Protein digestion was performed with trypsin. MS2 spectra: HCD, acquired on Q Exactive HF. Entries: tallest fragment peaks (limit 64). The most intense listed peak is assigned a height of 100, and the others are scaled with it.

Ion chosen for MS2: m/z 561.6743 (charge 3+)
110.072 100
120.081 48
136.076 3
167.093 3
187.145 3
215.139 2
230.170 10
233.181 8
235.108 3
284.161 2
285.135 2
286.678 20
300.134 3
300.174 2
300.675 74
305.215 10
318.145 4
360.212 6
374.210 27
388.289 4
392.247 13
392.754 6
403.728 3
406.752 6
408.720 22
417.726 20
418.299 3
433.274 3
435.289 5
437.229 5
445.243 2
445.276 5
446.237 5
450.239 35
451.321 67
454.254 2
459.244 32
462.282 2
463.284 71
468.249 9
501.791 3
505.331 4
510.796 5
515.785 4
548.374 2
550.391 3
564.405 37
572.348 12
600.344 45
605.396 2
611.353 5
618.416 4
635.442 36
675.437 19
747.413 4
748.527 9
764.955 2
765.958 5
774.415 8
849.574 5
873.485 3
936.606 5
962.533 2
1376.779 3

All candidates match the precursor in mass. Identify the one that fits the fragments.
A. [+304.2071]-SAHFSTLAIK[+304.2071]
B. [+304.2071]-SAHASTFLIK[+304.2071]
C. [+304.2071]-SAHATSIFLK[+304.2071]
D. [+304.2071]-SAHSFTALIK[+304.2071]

Final answer: A, [+304.2071]-SAHFSTLAIK[+304.2071]. In terms of matched b and y ions, the counts are 14 for A, 6 for B, 6 for C and 10 for D.

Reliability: 99%
Matched peaks:
ion	m/z
y1	451.321
y2	564.405
y3	635.442
y4	748.527
y5	849.574
y6	936.606
b1	392.247
b2	463.284
b3	600.344
b3^2	300.675
b4	747.413
b4^2	374.210
b5^2	417.726
b6^2	468.249
y3-NH3	618.416
b2-H2O	445.276
b5-H2O^2	408.720
b6-H2O^2	459.244
b7-H2O^2	515.785
a2	435.289
a3	572.348
int TL-CO	187.145
int TL	215.139
int FS	235.108
int HF	285.135
imm H	110.072
imm F	120.081
whole tag	305.215